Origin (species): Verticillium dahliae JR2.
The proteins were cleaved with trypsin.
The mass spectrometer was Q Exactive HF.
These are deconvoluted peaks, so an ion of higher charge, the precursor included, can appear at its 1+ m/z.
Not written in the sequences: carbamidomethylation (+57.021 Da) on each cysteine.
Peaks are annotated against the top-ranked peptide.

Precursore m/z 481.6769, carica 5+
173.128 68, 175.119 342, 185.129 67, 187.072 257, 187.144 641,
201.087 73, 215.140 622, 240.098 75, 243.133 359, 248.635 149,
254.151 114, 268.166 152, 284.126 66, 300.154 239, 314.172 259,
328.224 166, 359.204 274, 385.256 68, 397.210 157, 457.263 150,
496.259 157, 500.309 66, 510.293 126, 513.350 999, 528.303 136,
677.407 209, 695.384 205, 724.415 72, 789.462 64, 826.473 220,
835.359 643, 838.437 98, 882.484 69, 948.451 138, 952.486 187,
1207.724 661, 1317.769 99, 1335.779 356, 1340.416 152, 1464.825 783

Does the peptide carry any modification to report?
No.

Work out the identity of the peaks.
175.119 y1 +R, 385.256 y3 +PL, 513.350 y4 +K, 826.473 y7 +PTD, 1207.724 y10 +PKR, 1335.779 y11 +Q, 1464.825 y12 +E, 789.462 y13^2 +I, 882.484 y15^2 +DA, 215.140 b2 +TL, 328.224 b3 +L, 457.263 b4 +E, 528.303 b5 +A, 1317.769 y11-H2O, 724.415 y12-NH3^2, 510.293 b5-H2O, 187.144 a2, 500.309 a5, 185.129 int(AI), 187.072 int(DA), 201.087 int(EA), 243.133 int(LE), 300.154 int(AID), 314.172 int(LEA), 695.384 int(PKRPTD)

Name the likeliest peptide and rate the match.
TLLEAIDAIEQPKRPTDKPLR (0.99)